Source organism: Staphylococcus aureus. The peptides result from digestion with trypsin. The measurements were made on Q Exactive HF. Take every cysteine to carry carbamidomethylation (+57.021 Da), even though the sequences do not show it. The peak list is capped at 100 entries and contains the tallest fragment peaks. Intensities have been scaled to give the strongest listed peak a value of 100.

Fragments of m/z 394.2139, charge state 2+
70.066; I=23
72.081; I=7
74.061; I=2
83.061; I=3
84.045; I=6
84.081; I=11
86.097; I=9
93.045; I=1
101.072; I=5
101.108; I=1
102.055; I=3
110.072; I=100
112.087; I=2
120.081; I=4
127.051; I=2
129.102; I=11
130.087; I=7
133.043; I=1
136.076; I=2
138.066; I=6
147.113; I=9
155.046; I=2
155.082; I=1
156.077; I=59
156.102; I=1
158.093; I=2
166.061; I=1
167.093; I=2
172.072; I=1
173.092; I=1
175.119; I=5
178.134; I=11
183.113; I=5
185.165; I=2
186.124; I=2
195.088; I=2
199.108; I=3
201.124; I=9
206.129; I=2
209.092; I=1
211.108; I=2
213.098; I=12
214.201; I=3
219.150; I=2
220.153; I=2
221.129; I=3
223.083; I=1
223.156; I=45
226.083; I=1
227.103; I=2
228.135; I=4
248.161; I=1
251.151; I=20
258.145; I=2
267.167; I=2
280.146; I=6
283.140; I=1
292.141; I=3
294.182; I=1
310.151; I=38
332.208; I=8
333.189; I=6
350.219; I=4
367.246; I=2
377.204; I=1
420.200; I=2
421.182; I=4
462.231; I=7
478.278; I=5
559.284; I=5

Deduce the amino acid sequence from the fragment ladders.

Precursor neutral mass is 786.413 Da (m/z 394.2139, charge state 2+).

The y ions, taken from the C-terminus, build up from water plus a proton (19.018):
y1 156.077: +137.059 = H
y2 213.098: +57.021 = G
y3 310.151: +97.053 = P
MH+ exceeds the last y ion by 477.27, corresponding to an unassigned stretch

b series read N-terminus first; origin at a proton (1.007):
b2 251.151: +250.144 = possibly H + L/I
b3 350.219: +99.068 = V
b4 478.278: +128.059 = Q
Delta mass, final b ion to full peptide (MH+ minus water): 291.13 = possibly Q + Y

Together the steps give [gap 250.144]VQPGH, with each open stretch written as its mass.

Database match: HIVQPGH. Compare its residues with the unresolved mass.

Gap 250.144 -> HI (250.143)
Whole peptide: calculated 786.414 Da, measured 786.413.

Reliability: fairly high
Peak labels:
m/z 156.077: y1
m/z 213.098: y2
m/z 310.151: y3
m/z 251.151: b2
m/z 350.219: b3
m/z 478.278: b4
m/z 138.066: y1-H2O
m/z 195.088: y2-H2O
m/z 292.141: y3-H2O
m/z 420.200: y4-H2O
m/z 421.182: y4-NH3
m/z 332.208: b3-H2O
m/z 223.156: a2
m/z 155.082: int PG
m/z 228.135: int VQ
m/z 283.140: int QPG
m/z 70.066: imm(P)
m/z 72.081: imm(V)
m/z 84.045: imm(Q-NH3)
m/z 86.097: imm(L/I)
m/z 101.072: imm(Q)
m/z 110.072: imm(H)